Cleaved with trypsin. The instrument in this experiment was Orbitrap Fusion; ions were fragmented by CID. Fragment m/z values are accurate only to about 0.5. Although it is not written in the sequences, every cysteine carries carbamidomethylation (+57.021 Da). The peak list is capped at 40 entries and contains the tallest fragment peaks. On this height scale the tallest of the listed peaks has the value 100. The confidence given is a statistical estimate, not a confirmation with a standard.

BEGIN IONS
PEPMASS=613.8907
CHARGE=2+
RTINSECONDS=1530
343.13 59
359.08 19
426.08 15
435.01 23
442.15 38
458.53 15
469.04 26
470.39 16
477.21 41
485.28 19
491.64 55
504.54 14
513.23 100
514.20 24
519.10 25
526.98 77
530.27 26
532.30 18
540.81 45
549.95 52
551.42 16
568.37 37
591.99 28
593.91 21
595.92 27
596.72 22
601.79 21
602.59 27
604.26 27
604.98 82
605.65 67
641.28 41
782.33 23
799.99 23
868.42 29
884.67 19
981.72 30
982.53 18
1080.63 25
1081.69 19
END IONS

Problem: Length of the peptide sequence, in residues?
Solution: The peptide is 11 residues long.

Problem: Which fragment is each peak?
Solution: y3 +LVK (359.08), y8 (884.67), b3 +RAD (343.13), b5 +AV (513.23), b6 +K (641.28), b8 +QV (868.42), b10 +LV (1080.63), b10²⁺ (540.81), a5 (485.28), precursor-H2O²⁺ (604.98), precursor-NH3²⁺ (605.65), b5 iso1 (514.20), b10 iso1 (1081.69)

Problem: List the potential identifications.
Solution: RADAVKQVLVK (0.98)

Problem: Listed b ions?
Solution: b3, b5, b6, b8 and b10.